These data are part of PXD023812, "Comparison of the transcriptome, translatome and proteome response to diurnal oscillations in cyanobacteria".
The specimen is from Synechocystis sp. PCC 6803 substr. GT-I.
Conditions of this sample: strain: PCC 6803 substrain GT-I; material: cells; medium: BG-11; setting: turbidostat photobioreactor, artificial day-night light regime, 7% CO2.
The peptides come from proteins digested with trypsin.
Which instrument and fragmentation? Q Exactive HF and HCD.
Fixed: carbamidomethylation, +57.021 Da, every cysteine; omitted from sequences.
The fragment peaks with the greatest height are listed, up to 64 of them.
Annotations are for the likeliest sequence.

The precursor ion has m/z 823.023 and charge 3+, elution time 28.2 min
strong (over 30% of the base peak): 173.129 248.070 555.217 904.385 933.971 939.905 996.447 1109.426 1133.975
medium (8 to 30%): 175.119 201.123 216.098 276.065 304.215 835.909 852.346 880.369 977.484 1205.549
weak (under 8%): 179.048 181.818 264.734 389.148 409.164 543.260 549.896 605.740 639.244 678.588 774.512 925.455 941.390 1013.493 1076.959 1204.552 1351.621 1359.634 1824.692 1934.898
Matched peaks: a2 = 173.129, y1 = 175.119, b2 = 201.123, internal N(deam)C-CO = 248.070, internal N(deam)C = 276.065, internal LN(deam)C = 389.148, b10^2+ = 543.260, y9^2+ = 555.217, y10^2+ = 605.740, y7 = 852.346, y16^2+ = 904.385, y17^2+ = 939.905, y18^2+ = 996.447, y9 = 1109.426, y20^2+ = 1133.975
Candidate sequences: {"SLN(deam)CIAGDRPTATPCGQCATCR": "40%", "something unlisted": "60%"}